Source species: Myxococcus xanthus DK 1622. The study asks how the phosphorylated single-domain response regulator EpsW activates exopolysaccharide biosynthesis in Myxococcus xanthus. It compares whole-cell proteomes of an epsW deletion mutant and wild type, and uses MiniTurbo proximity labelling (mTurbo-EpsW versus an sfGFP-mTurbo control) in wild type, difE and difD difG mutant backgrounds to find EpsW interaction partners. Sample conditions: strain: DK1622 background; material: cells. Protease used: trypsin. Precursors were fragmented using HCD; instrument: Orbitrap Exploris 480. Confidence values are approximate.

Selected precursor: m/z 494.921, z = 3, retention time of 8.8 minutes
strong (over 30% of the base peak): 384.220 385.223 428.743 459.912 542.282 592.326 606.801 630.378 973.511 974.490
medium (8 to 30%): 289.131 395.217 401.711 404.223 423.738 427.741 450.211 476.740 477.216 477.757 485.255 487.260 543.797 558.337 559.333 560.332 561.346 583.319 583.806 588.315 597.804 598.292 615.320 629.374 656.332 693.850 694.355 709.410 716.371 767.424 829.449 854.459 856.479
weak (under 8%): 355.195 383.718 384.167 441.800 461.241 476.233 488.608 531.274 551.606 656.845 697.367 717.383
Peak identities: 630.378 (y5), 767.424 (y6), 384.220 (y6++), 854.459 (y7), 427.741 (y7++), 485.255 (y8++), 476.740 (y8-NH3++)
Ranked matches:
1) ERLDDSHPMVRK | fairly high
Modified residues: none
Chemical formula: C61H103N21O20S
Monoisotopic mass: 1481.7409 Da
Intensity explained: 15%
Bonds covered: 4 of 11
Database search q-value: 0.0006
Protein match: WD domain G-beta repeat/PBS lyase HEAT-like repeat protein (MXAN_0142, Q1DFZ8)
Location: 397-408
Species: Myxococcus xanthus
Precursor neutral mass: 1481.741 Da